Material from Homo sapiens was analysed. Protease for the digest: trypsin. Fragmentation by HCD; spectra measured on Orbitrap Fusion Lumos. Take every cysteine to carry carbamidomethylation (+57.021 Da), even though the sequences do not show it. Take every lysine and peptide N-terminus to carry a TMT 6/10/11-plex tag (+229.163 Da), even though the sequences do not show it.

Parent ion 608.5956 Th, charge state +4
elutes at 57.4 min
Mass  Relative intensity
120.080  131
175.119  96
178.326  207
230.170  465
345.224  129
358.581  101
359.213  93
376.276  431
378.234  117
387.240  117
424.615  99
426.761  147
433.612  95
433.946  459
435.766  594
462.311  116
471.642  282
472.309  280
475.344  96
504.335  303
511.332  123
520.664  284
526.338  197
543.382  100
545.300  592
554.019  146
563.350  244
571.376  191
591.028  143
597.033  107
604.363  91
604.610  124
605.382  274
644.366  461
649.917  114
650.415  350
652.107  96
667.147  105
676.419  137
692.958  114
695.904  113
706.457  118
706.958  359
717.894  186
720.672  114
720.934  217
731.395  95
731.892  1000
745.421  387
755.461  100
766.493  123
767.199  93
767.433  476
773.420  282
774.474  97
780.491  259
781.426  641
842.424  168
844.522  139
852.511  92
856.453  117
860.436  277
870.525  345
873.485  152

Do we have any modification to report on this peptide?
None to report.

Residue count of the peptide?
16 residues long.

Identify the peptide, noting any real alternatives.
EWVESMGGKVPPATQK
Match confidence: 0.99

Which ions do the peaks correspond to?
376.28	y1 +K
504.34	y2 +Q
605.38	y3 +T
676.42	y4 +A
387.24	y5²⁺ +P
870.53	y6 +P
435.77	y6²⁺
359.21	b1 +E
644.37	b3 +WV
860.44	b5 +ES
731.89	b9²⁺
781.43	b10²⁺ +V
755.46	y5-H2O
378.23	y5-H2O²⁺
852.51	y6-H2O
426.76	y6-H2O²⁺
842.42	b5-H2O
472.31	int GGK
571.38	int GGKV
230.17	tag ion

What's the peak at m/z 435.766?
You are looking at y6²⁺ at m/z 435.766, which corresponds to the last 6 residues (PPATQK), charge 2+.

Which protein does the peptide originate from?
Putative protein FAM10A5 (ST13P5, Q8NFI4), residues 33 to 48 (other genes whose proteins hold it: 1).